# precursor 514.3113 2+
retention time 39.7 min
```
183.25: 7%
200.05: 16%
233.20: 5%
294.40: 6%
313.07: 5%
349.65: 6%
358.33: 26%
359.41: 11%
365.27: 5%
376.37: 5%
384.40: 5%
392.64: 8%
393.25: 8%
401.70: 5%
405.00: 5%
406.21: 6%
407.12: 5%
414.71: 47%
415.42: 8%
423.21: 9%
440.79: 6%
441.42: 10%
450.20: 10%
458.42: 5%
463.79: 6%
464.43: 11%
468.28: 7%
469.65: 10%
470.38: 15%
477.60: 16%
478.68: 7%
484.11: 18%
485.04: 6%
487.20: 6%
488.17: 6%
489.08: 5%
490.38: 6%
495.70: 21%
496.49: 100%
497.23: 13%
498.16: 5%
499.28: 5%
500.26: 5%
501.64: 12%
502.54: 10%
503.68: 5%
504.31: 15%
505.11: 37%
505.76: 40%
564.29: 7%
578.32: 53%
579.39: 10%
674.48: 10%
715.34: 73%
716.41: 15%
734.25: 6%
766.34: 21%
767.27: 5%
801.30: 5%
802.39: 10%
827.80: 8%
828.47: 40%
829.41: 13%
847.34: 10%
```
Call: AQIHNGILR(+6.02)
Posterior probability: 99%
Elemental formula: C38[13C]6H76N16O12; Precursor mass error: +4.9 ppm; Explained intensity: 40%; Bond coverage: 5 of 8; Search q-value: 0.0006; Taxon: Mus musculus; Order not shown by the fragments: A1-Q2, G6-L8
Fragment matches:
```
183.25: 7% "n/a"
200.05: 16% "b2"
233.20: 5% "n/a"
294.40: 6% "n/a"
313.07: 5% "b3"
349.65: 6% "n/a"
358.33: 26% "y6++"
359.41: 11% "n/a"
365.27: 5% "n/a"
376.37: 5% "n/a"
384.40: 5% "n/a"
392.64: 8% "n/a"
393.25: 8% "n/a"
401.70: 5% "n/a"
405.00: 5% "n/a"
406.21: 6% "n/a"
407.12: 5% "n/a"
414.71: 47% "y7++"
415.42: 8% "n/a"
423.21: 9% "n/a"
440.79: 6% "n/a"
441.42: 10% "n/a"
450.20: 10% "b4"
458.42: 5% "n/a"
463.79: 6% "n/a"
464.43: 11% "y4"
468.28: 7% "n/a"
469.65: 10% "n/a"
470.38: 15% "n/a"
477.60: 16% "n/a"
478.68: 7% "n/a"
484.11: 18% "n/a"
485.04: 6% "n/a"
487.20: 6% "n/a"
488.17: 6% "n/a"
489.08: 5% "n/a"
490.38: 6% "n/a"
495.70: 21% "n/a"
496.49: 100% "n/a"
497.23: 13% "n/a"
498.16: 5% "n/a"
499.28: 5% "n/a"
500.26: 5% "n/a"
501.64: 12% "n/a"
502.54: 10% "n/a"
503.68: 5% "n/a"
504.31: 15% "n/a"
505.11: 37% "prec-H2O++"
505.76: 40% "n/a"
564.29: 7% "b5"
578.32: 53% "y5"
579.39: 10% "y5 M+1"
674.48: 10% "n/a"
715.34: 73% "y6"
716.41: 15% "y6 M+1"
734.25: 6% "n/a"
766.34: 21% "n/a"
767.27: 5% "n/a"
801.30: 5% "n/a"
802.39: 10% "n/a"
827.80: 8% "n/a"
828.47: 40% "y7"
829.41: 13% "n/a"
847.34: 10% "b8"
```

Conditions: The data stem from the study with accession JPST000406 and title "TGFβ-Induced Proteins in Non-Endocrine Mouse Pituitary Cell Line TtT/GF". Material from Mus musculus was analysed. The study asks which proteins are induced by TGFβ in the mouse pituitary cell line TtT/GF, which has folliculostellate and pericyte-like properties. SILAC was used: vehicle-treated cells in light medium were mixed with heavy-labelled cells treated with TGFβ or with the TGFβ receptor I inhibitor SB431542, in three experiments, with fractionated samples measured twice. Sample details: strain: TtT/GF; material: cultured cells; silac mix: vehicle (light) and SB431542 TGFβ receptor I inhibitor (heavy); fraction: fraction 24. Proteins were cut into peptides with trypsin. Source instrument: LTQ Orbitrap. Low-resolution MS/MS; allow 0.5 m/z on fragment masses.